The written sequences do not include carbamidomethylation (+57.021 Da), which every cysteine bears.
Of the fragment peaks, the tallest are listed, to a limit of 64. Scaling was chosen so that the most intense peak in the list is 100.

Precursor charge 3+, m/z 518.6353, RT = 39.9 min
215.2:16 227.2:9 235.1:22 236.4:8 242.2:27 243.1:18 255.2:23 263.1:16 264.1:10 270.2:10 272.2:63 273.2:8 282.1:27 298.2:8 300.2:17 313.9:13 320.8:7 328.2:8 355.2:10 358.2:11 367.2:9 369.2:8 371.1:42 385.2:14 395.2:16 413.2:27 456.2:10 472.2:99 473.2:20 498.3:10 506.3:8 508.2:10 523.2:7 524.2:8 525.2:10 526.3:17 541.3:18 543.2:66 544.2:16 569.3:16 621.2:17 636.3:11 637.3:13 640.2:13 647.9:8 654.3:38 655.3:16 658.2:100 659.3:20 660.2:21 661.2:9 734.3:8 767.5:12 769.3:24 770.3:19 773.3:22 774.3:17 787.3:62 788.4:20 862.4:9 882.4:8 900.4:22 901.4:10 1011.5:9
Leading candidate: LKPTTILEDATVPR (prob. 99%)
Modifications: none; Molecular formula: C69H120N18O22; Error: +1.0 ppm; Backbone bonds with an ion: 9 of 13; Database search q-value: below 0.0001; Organism: Bacillus subtilis; Precursor neutral mass: 1552.884 Da; Order not fixed by the main ion series: L1-K2, P3-T5, P13-R14
Interpreted peaks: b2 (242.2), y2 (272.2), y6-H2O²⁺ (320.8), y3 (371.1), y4 (472.2), y4 13C (473.2), b9²⁺ (506.3), b5-H2O (523.2), b5-NH3 (524.2), y5-H2O (525.2), y5-NH3 (526.3), b5 (541.3), y5 (543.2), y5 13C (544.2), b6-NH3 (637.3), y6-H2O (640.2), b6 (654.3), b6 13C (655.3), y6 (658.2), y6 13C (659.3), b7 (767.5), y7 (787.3), y7 13C (788.4), y8 (900.4), y8 13C (901.4), b9 (1011.5)

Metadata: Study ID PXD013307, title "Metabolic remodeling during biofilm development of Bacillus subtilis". Organism of origin: Bacillus subtilis subsp. subtilis NCIB 3610 = ATCC 6051 = DSM 10. Sample details: strain: NCIB 3610; material: pellicle biofilm cells; time: 28 h. Peptides were produced with trypsin as the protease. Peptide fragmentation: HCD. MS2 resolution: low (0.5 m/z tolerance).